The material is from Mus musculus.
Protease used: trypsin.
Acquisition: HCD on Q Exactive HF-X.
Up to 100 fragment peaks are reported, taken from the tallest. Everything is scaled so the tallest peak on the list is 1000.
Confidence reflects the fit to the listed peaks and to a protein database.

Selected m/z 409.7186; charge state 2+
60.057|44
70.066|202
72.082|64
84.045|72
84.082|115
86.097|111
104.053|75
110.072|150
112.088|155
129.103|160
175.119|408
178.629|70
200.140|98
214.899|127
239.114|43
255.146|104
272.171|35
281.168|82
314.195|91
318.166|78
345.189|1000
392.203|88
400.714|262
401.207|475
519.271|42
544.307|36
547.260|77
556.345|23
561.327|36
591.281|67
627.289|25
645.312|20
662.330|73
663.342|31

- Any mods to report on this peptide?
  No, nothing to report.

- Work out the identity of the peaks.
  175.119 [y1], 272.171 [y2], 591.281 [y5], 662.330 [y6], 547.260 [b5], 255.146 [y2-NH3], 645.312 [y6-NH3], 627.289 [b6-NH3], 519.271 [a5], 400.714 [p-H2O^2+], 401.207 [p-NH3^2+], 70.066 [immonium P], 104.053 [immonium M], 112.088 [immonium R-NH3]

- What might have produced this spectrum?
  RASTMPR, probability 95%

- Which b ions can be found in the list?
  b5.

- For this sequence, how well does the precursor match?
  The calculated m/z equals 409.7187; accordingly, the error equals -0.3 ppm.

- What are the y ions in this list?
  y1, y2, y5 and y6.